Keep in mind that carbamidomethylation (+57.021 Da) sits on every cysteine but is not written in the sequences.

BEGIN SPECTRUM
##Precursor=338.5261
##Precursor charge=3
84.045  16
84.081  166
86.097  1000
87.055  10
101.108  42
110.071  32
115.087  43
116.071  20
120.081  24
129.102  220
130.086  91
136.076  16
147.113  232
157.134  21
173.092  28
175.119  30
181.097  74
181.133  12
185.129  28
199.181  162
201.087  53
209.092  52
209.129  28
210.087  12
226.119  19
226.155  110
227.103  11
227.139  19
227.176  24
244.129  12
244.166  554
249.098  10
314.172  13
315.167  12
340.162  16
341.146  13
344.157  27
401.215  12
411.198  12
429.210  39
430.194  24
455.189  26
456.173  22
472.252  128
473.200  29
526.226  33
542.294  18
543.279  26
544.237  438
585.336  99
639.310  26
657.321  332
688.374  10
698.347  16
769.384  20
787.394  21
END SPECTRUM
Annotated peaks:
y1 147.113
y2 244.166
b2 227.139
b3 314.172
y1-H2O 129.102
y1-NH3 130.086
y2-H2O 226.155
b2-H2O 209.129
imm. E-H2O 84.045
imm. K-NH3 84.081
imm. L/I 86.097
imm. K 101.108
Interpretation: (+42.01)-AISDVELPK (prob. 0.90)
Chemical formula: C45H76N10O16; Calculated mass: 1012.5441 Da; Precursor error: +12.2 ppm; Bonds covered: 4 of 8; Stretches of unproven order: A1-I2, D4-L7

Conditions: This sample is of Borreliella burgdorferi origin. Sample details: run type: fraction series; strain: B31-5A4; extract: total proteome, high pH reversed-phase fractionation; fraction: fraction 5.